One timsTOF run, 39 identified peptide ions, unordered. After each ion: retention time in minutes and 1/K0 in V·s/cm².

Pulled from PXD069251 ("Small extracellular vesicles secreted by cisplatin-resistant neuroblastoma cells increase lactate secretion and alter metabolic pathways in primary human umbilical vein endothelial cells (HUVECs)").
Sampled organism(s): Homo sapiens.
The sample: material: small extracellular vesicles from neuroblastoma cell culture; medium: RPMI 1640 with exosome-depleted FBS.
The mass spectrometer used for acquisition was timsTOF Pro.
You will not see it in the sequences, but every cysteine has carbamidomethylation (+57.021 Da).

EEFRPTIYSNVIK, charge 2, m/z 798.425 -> 1/K0 1.050, RT 30.0 min
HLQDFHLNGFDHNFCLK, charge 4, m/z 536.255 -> 1/K0 0.864, RT 33.3 min
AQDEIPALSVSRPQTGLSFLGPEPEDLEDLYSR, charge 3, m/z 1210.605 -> 1/K0 1.137, RT 52.0 min
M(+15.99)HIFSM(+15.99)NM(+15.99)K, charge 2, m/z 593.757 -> 1/K0 0.906, RT 9.9 min
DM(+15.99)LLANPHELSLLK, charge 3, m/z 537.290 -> 1/K0 0.879, RT 37.4 min
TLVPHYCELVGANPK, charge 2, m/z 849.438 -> 1/K0 1.089, RT 27.7 min
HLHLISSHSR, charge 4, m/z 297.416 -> 1/K0 0.677, RT 7.7 min
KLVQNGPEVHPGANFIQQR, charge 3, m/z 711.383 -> 1/K0 0.928, RT 21.6 min
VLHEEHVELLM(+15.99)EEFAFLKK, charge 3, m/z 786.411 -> 1/K0 1.009, RT 40.1 min
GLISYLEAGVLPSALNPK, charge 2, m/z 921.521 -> 1/K0 1.206, RT 54.0 min
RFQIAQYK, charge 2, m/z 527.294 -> 1/K0 0.866, RT 15.8 min
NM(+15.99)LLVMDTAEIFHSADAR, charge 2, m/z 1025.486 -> 1/K0 1.283, RT 43.2 min
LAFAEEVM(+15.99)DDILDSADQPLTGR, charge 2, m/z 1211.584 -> 1/K0 1.280, RT 52.4 min
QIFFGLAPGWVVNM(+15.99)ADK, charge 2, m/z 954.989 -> 1/K0 1.162, RT 52.6 min
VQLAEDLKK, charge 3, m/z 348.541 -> 1/K0 0.690, RT 14.3 min
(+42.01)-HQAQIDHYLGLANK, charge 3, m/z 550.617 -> 1/K0 0.823, RT 27.6 min
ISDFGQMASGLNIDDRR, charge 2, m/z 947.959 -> 1/K0 1.189, RT 33.3 min
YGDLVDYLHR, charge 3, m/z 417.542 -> 1/K0 0.751, RT 30.8 min
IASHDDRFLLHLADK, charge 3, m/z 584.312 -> 1/K0 0.862, RT 24.9 min
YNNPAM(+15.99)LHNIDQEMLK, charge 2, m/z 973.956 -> 1/K0 1.148, RT 27.9 min
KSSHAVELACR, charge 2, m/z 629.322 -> 1/K0 0.924, RT 9.0 min
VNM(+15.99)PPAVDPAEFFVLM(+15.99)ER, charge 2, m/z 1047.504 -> 1/K0 1.184, RT 50.1 min
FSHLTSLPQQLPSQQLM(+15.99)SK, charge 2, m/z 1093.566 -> 1/K0 1.221, RT 30.4 min
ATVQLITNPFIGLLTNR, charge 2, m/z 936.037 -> 1/K0 1.154, RT 58.4 min
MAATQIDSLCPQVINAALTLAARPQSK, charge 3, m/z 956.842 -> 1/K0 1.146, RT 50.7 min
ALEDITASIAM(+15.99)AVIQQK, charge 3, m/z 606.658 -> 1/K0 0.873, RT 51.4 min
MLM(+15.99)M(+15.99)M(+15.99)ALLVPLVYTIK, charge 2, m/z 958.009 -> 1/K0 1.171, RT 53.4 min
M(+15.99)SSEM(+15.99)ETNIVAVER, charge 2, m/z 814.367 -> 1/K0 1.036, RT 20.5 min
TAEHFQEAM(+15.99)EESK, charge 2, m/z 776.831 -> 1/K0 1.009, RT 9.9 min
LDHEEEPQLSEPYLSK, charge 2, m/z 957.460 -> 1/K0 1.134, RT 26.1 min
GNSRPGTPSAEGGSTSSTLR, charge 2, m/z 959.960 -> 1/K0 1.108, RT 11.0 min
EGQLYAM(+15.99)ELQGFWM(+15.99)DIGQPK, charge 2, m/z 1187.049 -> 1/K0 1.253, RT 52.2 min
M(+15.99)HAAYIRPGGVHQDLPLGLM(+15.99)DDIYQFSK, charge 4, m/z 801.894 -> 1/K0 0.987, RT 37.5 min
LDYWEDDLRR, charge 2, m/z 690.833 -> 1/K0 0.986, RT 26.9 min
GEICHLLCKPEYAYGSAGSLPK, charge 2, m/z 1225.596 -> 1/K0 1.266, RT 29.7 min
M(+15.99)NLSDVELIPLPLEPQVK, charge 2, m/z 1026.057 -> 1/K0 1.183, RT 52.8 min
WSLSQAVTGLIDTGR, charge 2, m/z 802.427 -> 1/K0 1.048, RT 52.8 min
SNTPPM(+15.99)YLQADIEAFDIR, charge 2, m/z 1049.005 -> 1/K0 1.217, RT 47.4 min
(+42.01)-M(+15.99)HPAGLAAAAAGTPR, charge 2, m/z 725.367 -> 1/K0 1.003, RT 20.5 min